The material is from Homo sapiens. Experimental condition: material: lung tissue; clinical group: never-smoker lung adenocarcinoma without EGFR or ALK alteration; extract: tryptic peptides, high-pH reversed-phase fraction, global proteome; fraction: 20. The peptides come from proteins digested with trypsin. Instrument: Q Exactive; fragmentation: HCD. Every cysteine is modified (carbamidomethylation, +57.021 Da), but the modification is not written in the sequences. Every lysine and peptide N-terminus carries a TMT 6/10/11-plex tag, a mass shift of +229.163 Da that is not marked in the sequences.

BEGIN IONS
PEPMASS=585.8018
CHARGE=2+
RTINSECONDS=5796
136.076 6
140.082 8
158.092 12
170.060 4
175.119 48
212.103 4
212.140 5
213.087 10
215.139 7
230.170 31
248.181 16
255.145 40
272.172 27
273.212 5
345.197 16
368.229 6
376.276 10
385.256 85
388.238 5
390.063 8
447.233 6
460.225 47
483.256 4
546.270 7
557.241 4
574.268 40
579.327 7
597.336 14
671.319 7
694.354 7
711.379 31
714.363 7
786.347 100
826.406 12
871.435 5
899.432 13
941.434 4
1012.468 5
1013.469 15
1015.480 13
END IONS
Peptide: DDNPN[Deamidated]LPR
Assignment confidence: very strong, 99%
Runners-up: n/a
Modified residues: deamidation on N5
Elemental formula: C46[13C]4H80N13[15N]O18
Monoisotopic mass: 1169.5880 Da
Matched intensity: 81%
Bond coverage: 7 of 7
Source protein: Albumin (ALB, P02768)
Position in protein: 131-138
Protein's organism: Homo sapiens
Peak identities: 158.092: y1-NH3+, 175.119: y1+, 212.103: NP internal, 213.087: PN[Deamidated] internal, 230.170: tag ion, 255.145: y2-NH3+, 272.172: y2+, 345.197: b1+, 368.229: y3-NH3+, 385.256: y3+, 460.225: b2+, 483.256: y4-NH3+, 546.270: a3+, 557.241: b3-NH3+, 574.268: b3+, 597.336: y5+, 671.319: b4+, 694.354: y6-NH3+, 711.379: y6+, 786.347: b5+, 826.406: y7+, 871.435: a6+, 899.432: b6+